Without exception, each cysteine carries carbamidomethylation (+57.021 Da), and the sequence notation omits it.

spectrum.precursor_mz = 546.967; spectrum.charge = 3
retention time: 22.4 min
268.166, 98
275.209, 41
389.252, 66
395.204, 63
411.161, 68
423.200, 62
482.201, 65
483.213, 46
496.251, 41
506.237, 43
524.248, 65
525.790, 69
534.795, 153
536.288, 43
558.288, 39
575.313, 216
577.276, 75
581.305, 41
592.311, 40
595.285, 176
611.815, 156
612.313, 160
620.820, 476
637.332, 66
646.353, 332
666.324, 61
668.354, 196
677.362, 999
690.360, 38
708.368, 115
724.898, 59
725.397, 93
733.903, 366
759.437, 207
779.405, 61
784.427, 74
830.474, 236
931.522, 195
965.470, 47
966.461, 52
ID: ATILGDHTALAGENKK
Probability correct: 99%
PTMs: none | Calculated monoisotopic mass: 1637.8737 Da | Matched intensity: 83% | Backbone bonds with an ion: 13 of 15 | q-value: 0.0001
Annotated peaks:
268.166, 98 <b3-H2O>
275.209, 41 <y2>
389.252, 66 <y3>
395.204, 63 <?>
411.161, 68 <internal GDHT>
423.200, 62 <internal LGDH>
482.201, 65 <?>
483.213, 46 <?>
496.251, 41 <?>
506.237, 43 <?>
524.248, 65 <?>
525.790, 69 <y10-H2O²⁺>
534.795, 153 <y10²⁺>
536.288, 43 <?>
558.288, 39 <y5-NH3>
575.313, 216 <y5>
577.276, 75 <?>
581.305, 41 <?>
592.311, 40 <y11²⁺>
595.285, 176 <?>
611.815, 156 <y12-H2O²⁺>
612.313, 160 <y12-H2O²⁺ 13C>
620.820, 476 <y12²⁺>
637.332, 66 <?>
646.353, 332 <y6>
666.324, 61 <?>
668.354, 196 <y13-H2O²⁺>
677.362, 999 <y13²⁺>
690.360, 38 <b7-H2O>
708.368, 115 <b7>
724.898, 59 <y14-H2O²⁺>
725.397, 93 <y14-H2O²⁺ 13C>
733.903, 366 <y14²⁺>
759.437, 207 <y7>
779.405, 61 <?>
784.427, 74 <y15²⁺>
830.474, 236 <y8>
931.522, 195 <y9>
965.470, 47 <?>
966.461, 52 <?>

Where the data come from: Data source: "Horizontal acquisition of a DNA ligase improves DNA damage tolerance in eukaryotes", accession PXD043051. The sample is from Adineta vaga. The sample: material: whole animal soluble protein extract. Digestion: trypsin. Data acquired on timsTOF Pro.